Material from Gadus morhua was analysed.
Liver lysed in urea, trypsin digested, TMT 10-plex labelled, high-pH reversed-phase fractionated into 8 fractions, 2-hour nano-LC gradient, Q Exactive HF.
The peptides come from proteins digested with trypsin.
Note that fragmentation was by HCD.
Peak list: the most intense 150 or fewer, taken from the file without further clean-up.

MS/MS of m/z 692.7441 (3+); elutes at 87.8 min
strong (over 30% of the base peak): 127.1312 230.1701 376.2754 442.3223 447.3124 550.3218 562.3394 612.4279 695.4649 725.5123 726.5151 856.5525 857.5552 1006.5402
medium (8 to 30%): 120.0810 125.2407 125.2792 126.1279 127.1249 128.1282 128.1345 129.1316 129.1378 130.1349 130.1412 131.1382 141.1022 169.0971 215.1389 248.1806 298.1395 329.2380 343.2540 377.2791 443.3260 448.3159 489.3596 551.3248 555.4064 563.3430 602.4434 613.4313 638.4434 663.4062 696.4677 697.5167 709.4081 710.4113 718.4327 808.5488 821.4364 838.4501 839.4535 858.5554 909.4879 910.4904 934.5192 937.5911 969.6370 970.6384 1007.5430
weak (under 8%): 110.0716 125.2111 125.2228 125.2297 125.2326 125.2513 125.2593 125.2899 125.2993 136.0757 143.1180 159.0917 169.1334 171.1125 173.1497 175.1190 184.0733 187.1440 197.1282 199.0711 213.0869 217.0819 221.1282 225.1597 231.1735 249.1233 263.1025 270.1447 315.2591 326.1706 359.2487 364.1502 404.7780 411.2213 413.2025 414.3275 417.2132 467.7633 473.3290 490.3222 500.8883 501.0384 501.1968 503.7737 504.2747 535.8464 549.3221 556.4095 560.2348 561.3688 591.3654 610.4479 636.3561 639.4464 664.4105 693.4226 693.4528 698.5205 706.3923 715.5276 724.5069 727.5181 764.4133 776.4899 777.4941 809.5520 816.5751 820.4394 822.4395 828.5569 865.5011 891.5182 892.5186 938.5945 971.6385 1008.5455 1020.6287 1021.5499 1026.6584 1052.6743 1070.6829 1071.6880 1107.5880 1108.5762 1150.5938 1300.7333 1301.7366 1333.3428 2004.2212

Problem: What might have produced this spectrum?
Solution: {"[TMT6plex]-LVIGLMLTPAEFDAK[TMT6plex]": "99%"}

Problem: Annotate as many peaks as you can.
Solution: 376.28 (y1 +K[TMT6plex]), 447.31 (y2 +A), 562.34 (y3 +D), 709.41 (y4 +F), 838.45 (y5 +E), 909.49 (y6 +A), 1006.54 (y7 +P), 503.77 (y7 2+), 1107.59 (y8 +T), 343.25 (b1 +[TMT6plex]-L), 442.32 (b2 +V), 555.41 (b3 +I), 612.43 (b4 +G), 725.51 (b5 +L), 856.55 (b6 +M), 969.64 (b7 +L), 1070.68 (b8 +T), 359.25 (y1-NH3), 820.44 (y5-H2O), 1052.67 (b8-H2O), 315.26 (a1), 414.33 (a2), 697.52 (a5), 828.56 (a6), 141.10 (PA-CO internal), 143.12 (IG-CO internal), 169.10 (PA internal), 171.11 (IG internal), 187.14 (LT-CO internal), 197.13 (LT-H2O internal), 215.14 (LT internal), 263.10 (FD internal), 270.14 (TPA internal), 298.14 (PAE internal), 560.23 (PAEFD internal), 120.08 (imm. F), 230.17 (tag ion), 126.13 (reporter), 127.12 (reporter), 127.13 (reporter), 128.13 (reporter), 128.13 (reporter), 129.13 (reporter), 129.14 (reporter), 130.13 (reporter), 130.14 (reporter), 131.14 (reporter), 231.17 (tag ion 13C), 377.28 (y1 13C), 443.33 (b2 13C), 448.32 (y2 13C), 504.27 (y7 2+ 13C), 556.41 (b3 13C), 563.34 (y3 13C), 613.43 (b4 13C), 698.52 (a5 13C), 710.41 (y4 13C), 726.52 (b5 13C), 727.52 (b5 13C2), 839.45 (y5 13C), 857.56 (b6 13C), 858.56 (b6 13C2), 910.49 (y6 13C), 970.64 (b7 13C), 971.64 (b7 13C2), 1007.54 (y7 13C), 1008.55 (y7 13C2), 1071.69 (b8 13C)

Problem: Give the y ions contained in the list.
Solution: y1, y2, y3, y4, y5, y6, y7 and y8.

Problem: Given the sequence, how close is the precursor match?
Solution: The calculated m/z equals 692.7442; accordingly, the error equals -0.1 ppm.

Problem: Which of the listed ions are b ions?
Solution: b1, b2, b3, b4, b5, b6, b7 and b8.